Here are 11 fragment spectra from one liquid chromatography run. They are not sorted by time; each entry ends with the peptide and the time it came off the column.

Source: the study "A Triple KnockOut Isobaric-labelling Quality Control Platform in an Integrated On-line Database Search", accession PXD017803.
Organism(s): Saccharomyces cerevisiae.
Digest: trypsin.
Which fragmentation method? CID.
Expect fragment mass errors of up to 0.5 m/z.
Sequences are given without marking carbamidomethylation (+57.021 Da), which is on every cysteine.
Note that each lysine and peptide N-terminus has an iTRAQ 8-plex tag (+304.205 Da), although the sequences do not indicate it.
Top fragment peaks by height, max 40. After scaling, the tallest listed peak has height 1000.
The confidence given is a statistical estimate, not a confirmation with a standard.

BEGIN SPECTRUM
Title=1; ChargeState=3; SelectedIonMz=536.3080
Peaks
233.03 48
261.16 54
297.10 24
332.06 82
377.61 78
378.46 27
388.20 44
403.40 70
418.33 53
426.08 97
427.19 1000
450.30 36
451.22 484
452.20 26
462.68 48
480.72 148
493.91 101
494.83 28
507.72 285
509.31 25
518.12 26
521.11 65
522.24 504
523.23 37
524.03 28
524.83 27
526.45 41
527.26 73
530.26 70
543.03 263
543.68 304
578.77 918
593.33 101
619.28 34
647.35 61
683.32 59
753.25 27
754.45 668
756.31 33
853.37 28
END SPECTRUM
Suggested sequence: SYGAAPYAAK
Reliability: secure, 99%
Peaks accounted for:
- b5(2+), 377.61
- b6(2+), 426.08
- y5(2+), 427.19
- y1, 451.22
- y1+i, 452.20
- y6(2+), 462.68
- b7(2+), 507.72
- y2, 522.24
- y2+i, 523.23
- b8(2+), 543.68
- b9(2+), 578.77
- y3, 593.33
- b4, 683.32
- b5, 754.45
- y4, 756.31
- y5, 853.37
Recorded at 8.3 min

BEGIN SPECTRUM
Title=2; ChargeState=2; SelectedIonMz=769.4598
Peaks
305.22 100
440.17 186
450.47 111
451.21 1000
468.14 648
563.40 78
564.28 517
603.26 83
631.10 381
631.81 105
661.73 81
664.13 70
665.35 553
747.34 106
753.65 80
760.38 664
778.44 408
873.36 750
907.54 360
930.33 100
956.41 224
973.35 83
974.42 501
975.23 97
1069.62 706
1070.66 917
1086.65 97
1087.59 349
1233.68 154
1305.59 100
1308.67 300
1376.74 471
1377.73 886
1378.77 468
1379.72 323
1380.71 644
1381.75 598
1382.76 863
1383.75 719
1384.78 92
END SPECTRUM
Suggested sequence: YYELTIK
Reliability: secure, 99%
Peaks accounted for:
- a1, 440.17
- y1, 451.21
- b1, 468.14
- y2, 564.28
- a2, 603.26
- b2, 631.10
- y3, 665.35
- y4, 778.44
- b4, 873.36
- y5, 907.54
- b5-H2O, 956.41
- b5, 974.42
- b5+i, 975.23
- y6, 1070.66
- b6, 1087.59
Recorded at 23.7 min

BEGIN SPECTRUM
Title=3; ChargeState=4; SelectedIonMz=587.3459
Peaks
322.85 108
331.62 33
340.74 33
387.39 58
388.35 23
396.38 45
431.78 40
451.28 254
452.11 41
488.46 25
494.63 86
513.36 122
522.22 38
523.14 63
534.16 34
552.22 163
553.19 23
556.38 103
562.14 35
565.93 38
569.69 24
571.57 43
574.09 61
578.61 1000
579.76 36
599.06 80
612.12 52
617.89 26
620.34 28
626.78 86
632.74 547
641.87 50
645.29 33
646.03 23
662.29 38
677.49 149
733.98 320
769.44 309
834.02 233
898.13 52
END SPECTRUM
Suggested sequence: TTLNVAHQIALAEQTK
Reliability: secure, 99%
Peaks accounted for:
- y1, 451.28
- y1+i, 452.11
- y2-H2O, 534.16
- y2, 552.22
- y2+i, 553.19
- b3, 620.34
- b9-H2O(2+), 632.74
- y3-H2O, 662.29
- b10(2+), 677.49
- b11(2+), 733.98
- b12(2+), 769.44
- b13(2+), 834.02
- b14(2+), 898.13
Recorded at 24.0 min

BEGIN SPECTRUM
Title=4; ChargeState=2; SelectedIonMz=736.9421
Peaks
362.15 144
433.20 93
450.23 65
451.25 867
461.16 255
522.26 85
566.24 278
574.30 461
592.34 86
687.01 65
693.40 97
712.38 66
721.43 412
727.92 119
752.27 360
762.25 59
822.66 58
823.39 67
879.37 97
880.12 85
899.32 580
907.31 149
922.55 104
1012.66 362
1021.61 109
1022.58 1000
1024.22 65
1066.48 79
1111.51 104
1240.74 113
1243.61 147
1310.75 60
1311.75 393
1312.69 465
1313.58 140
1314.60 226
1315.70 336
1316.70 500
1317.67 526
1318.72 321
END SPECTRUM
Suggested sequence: GVLFWDK
Reliability: secure, 99%
Peaks accounted for:
- b1, 362.15
- a2 or y1-H2O, 433.20
- y4(2+), 450.23
- y1, 451.25
- b2, 461.16
- y2, 566.24
- b3, 574.30
- a4, 693.40
- b4, 721.43
- precursor-H2O(2+), 727.92
- y3, 752.27
- a5, 879.37
- y4, 899.32
- b5, 907.31
- y5, 1012.66
- b6, 1022.58
- y6, 1111.51
Recorded at 32.9 min

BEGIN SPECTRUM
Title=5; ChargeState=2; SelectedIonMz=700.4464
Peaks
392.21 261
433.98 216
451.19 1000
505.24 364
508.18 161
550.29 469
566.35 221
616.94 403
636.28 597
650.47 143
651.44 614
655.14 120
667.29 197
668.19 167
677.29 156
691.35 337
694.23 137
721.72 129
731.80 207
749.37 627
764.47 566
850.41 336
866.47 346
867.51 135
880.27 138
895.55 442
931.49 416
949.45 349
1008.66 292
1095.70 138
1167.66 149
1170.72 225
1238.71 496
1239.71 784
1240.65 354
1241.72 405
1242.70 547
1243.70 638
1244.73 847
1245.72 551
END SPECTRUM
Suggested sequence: SLMLTVK
Reliability: secure, 99%
Peaks accounted for:
- b1, 392.21
- y1, 451.19
- b2, 505.24
- y2, 550.29
- b3, 636.28
- y3, 651.44
- precursor-H2O(2+), 691.35
- b4, 749.37
- y4, 764.47
- b5, 850.41
- y5, 895.55
- b6-H2O, 931.49
- b6, 949.45
- y6, 1008.66
Recorded at 24.5 min

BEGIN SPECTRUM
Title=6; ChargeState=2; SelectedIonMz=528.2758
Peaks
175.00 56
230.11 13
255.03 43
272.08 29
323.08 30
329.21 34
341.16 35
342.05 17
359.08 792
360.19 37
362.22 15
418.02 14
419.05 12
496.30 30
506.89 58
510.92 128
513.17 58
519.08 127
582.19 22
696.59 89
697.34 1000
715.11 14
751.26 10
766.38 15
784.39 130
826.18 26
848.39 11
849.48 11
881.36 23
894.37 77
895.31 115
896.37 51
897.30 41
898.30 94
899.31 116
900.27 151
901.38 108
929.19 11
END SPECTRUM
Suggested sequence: GGYDSPR
Reliability: secure, 99%
Peaks accounted for:
- y1, 175.00
- y2-NH3, 255.03
- y2, 272.08
- y3-H2O, 341.16
- y3, 359.08
- y3+i, 360.19
- precursor-H2O(2+), 519.08
- b3, 582.19
- b4, 697.34
- b5, 784.39
- b6, 881.36
Recorded at 3.2 min

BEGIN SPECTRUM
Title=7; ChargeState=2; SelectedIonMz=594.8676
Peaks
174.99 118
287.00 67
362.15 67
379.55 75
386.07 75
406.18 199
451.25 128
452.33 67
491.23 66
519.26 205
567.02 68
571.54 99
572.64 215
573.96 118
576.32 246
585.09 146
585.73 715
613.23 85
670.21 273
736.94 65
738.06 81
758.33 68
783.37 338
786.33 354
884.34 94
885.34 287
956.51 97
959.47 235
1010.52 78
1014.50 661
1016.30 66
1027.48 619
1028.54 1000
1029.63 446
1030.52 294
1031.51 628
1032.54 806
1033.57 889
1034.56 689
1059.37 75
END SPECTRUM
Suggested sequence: TLGPIVER
Reliability: secure, 99%
Peaks accounted for:
- y1, 174.99
- y2-NH3, 287.00
- y3-NH3, 386.07
- b1, 406.18
- a2, 491.23
- b2, 519.26
- b3, 576.32
- precursor-H2O(2+), 585.73
- y5, 613.23
- y6, 670.21
- a5, 758.33
- y7, 783.37
- b5, 786.33
- b6, 885.34
- b7, 1014.50
Recorded at 11.0 min

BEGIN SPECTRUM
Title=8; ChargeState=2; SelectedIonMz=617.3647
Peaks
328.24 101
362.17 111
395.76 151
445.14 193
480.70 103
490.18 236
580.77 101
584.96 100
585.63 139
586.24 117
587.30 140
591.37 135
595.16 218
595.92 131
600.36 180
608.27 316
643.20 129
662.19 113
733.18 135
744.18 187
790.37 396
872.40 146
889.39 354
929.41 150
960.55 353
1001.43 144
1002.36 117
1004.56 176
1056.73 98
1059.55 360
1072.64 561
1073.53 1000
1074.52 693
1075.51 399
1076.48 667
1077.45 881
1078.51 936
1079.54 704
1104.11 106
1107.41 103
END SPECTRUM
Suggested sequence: GQTAAGVAVR
Reliability: secure, 99%
Peaks accounted for:
- b1, 362.17
- b2, 490.18
- b3, 591.37
- precursor-H2O(2+), 608.27
- y7, 643.20
- b4, 662.19
- b6, 790.37
- y9, 872.40
- b7, 889.39
- b8, 960.55
- b9, 1059.55
Recorded at 4.2 min

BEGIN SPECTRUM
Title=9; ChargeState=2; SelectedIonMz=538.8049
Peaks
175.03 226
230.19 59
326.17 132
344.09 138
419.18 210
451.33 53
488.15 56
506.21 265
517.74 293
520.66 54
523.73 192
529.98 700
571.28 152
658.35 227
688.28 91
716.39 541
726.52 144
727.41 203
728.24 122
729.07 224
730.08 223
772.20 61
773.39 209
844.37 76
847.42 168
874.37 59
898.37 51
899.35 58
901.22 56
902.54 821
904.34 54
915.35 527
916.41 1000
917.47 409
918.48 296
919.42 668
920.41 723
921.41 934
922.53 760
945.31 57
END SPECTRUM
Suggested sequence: NSPLGER
Reliability: secure, 98%
Peaks accounted for:
- y1, 175.03
- y3-NH3, 344.09
- b1, 419.18
- b2-H2O, 488.15
- b2, 506.21
- precursor-H2O(2+), 529.98
- y5, 571.28
- y6, 658.35
- b4, 716.39
- b5, 773.39
- a6, 874.37
- b6, 902.54
Recorded at 4.0 min

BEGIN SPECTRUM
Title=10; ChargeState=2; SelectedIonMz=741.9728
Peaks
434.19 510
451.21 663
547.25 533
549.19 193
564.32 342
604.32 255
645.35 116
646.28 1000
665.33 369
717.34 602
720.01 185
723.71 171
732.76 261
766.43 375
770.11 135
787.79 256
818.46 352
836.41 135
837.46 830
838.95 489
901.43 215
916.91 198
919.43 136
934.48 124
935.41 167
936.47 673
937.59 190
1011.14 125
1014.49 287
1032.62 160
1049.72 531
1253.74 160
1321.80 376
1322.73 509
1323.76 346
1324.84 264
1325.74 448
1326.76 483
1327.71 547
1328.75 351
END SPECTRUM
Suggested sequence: ELVATTLK
Reliability: secure, 99%
Peaks accounted for:
- b1, 434.19
- y1, 451.21
- b2, 547.25
- y2, 564.32
- b3, 646.28
- y3, 665.33
- b4, 717.34
- precursor-H2O(2+), 732.76
- y4, 766.43
- b5, 818.46
- y5, 837.46
- b6-H2O, 901.43
- b6, 919.43
- y6, 936.47
- y6+i, 937.59
- b7-H2O, 1014.49
- b7 or y7-NH3, 1032.62
- y7, 1049.72
Recorded at 20.3 min

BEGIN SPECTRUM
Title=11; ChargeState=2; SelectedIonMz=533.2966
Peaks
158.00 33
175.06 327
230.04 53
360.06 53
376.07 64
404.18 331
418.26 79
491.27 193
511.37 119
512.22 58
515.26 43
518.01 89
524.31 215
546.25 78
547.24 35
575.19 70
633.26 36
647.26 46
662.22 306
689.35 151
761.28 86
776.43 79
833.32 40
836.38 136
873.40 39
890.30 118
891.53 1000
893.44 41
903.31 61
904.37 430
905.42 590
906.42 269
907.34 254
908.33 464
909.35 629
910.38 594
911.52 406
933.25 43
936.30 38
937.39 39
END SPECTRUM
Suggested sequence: VSPTSDR
Reliability: secure, 98%
Peaks accounted for:
- y1-NH3, 158.00
- y1, 175.06
- y3-NH3, 360.06
- b1, 404.18
- b2, 491.27
- precursor-H2O(2+), 524.31
- y5, 575.19
- y6, 662.22
- b4, 689.35
- b5, 776.43
- b6-H2O, 873.40
- b6, 891.53
Recorded at 3.4 min